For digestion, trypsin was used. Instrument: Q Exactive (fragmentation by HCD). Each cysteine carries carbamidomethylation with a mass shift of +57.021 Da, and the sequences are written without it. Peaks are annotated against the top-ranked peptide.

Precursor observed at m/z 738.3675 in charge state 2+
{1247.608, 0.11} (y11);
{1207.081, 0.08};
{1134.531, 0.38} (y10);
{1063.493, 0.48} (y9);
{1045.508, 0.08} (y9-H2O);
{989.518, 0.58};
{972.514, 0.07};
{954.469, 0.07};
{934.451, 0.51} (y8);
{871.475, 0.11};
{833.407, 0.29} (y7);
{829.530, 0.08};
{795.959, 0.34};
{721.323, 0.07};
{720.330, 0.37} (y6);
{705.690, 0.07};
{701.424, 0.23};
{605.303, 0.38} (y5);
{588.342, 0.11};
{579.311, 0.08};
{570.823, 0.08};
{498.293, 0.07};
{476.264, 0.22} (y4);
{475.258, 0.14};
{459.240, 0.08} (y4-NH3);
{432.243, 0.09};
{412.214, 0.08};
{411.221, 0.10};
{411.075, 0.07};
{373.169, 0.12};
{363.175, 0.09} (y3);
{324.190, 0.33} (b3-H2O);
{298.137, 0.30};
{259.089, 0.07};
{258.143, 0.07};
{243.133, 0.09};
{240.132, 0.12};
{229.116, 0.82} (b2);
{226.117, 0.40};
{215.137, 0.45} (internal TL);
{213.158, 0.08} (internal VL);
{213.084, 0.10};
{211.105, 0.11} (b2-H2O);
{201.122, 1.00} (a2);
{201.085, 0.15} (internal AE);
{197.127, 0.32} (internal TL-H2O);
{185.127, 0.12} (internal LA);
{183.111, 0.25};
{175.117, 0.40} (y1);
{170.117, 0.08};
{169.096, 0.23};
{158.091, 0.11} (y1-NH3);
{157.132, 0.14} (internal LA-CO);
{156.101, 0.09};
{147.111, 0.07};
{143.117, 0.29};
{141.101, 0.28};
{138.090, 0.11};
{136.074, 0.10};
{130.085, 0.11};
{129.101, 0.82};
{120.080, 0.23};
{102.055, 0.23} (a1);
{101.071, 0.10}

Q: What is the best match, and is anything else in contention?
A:
#1 EVLAETLDELGMR	99%

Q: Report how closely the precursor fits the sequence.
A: Expected m/z 738.3741; deviation -9.0 ppm.

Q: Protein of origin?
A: Membrane protein (SCO2900, Q9KZQ3), residues 22 to 34.